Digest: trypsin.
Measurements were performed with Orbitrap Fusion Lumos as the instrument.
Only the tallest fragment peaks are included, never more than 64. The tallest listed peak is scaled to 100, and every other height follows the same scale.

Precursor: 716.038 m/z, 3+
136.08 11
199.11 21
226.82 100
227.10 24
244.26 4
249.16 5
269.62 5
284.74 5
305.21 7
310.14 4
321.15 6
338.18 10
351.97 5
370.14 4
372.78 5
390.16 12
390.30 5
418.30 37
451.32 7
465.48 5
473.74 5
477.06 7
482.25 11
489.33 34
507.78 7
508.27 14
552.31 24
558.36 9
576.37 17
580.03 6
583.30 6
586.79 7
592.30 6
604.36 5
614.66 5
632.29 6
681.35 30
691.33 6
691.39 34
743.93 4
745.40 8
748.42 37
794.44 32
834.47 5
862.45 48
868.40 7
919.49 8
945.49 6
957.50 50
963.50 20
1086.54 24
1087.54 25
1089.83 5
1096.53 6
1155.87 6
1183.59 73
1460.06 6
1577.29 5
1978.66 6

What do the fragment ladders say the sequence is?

At charge 3+, a precursor m/z of 716.038 gives a neutral mass of 2145.092 Da.

Reading from the C-terminal end, the y series starts at water plus a proton (19.018):
y2 338.18: +319.16 = a gap (could be R + Y, in either order)
y4 552.31: +214.13 = a gap (could be L/I + T, in either order)
y5 681.35: +129.04 = E
y6 794.44: +113.09 = L/I
y7 957.50: +163.06 = Y
y8 1086.54: +129.04 = E
y9 1183.59: +97.05 = P
MH+ minus the last y ion: 962.51 = a stretch of undetermined residues

b series (read from the N-terminus; start 1.007, a proton):
b1 418.30: +417.29 = L/I with the terminal +304.21
b2 489.33: +71.03 = A
b3 576.37: +87.04 = S
b4 691.39: +115.02 = D
b5 748.42: +57.03 = G
b6 862.45: +114.03 = N
b7 963.50: +101.05 = T

The steps fix [+304.2071]-LASDGNTPEYLE<214.13><319.16>, where a mass stands for residues that they leave open. L is written for L/I.

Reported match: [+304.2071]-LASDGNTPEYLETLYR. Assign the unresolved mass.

TL weighs 214.132, for the gap of 214.13.
YR weighs 319.164, for the gap of 319.16.
The peptide's calculated mass is 2145.091 Da.

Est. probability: 99%
Peak labels: 1183.59 is y9, 957.50 is y7, 862.45 is b6, 418.30 is b1, 748.42 is b5, 489.33 is b2, 691.39 is b4, 794.44 is y6, 681.35 is y5, 1087.54 is y8 isotope, 552.31 is y4, 227.10 is internal-PE, 1086.54 is y8, 199.11 is internal-TP, 963.50 is b7, 576.37 is b3, 390.16 is internal-PEY, 136.08 is imm Y, 338.18 is y2, 558.36 is b3-H2O, 305.21 is tag ion, 632.29 is internal-PEYLE, 592.30 is y9²⁺, 691.33 is y11-NH3²⁺, 583.30 is y9-H2O²⁺, 321.15 is y2-NH3, 945.49 is b7-H2O, 390.30 is a1